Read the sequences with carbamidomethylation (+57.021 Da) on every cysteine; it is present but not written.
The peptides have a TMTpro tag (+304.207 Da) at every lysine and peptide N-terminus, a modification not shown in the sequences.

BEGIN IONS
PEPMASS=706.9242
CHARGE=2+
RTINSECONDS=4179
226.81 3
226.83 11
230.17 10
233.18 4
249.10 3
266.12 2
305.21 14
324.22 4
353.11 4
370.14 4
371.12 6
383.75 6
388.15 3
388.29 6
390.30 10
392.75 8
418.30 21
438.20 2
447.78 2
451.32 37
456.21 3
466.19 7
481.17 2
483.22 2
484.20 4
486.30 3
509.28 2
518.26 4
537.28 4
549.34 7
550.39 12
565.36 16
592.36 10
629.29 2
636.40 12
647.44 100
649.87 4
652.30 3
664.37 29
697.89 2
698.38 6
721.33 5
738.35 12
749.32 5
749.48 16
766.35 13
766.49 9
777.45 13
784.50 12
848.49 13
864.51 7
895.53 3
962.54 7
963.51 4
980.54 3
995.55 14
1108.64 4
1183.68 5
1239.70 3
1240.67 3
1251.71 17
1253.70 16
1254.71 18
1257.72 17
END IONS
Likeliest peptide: IMDLANK, 99%
Theoretical neutral mass: 1411.8354 Da
Mass error: -1.1 ppm
Matched intensity: 34%
Bonds covered: 6 of 6
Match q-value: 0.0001
Protein match: Lipopolysaccharide biosynthesis protein (rffA, Q6MLY2)
Fragment annotation:
whole tag 305.21
a1 390.30
b1 418.30
y1 451.32
b2 549.34
y2 565.36
y3 636.40
b3 664.37
y4 749.48
b4 777.45
b5 848.49
y5 864.51
y6 995.55

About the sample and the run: This sample is of Bdellovibrio bacteriovorus HD100 origin. Digestion of the proteins employed trypsin. Instrument used: Orbitrap Fusion Lumos.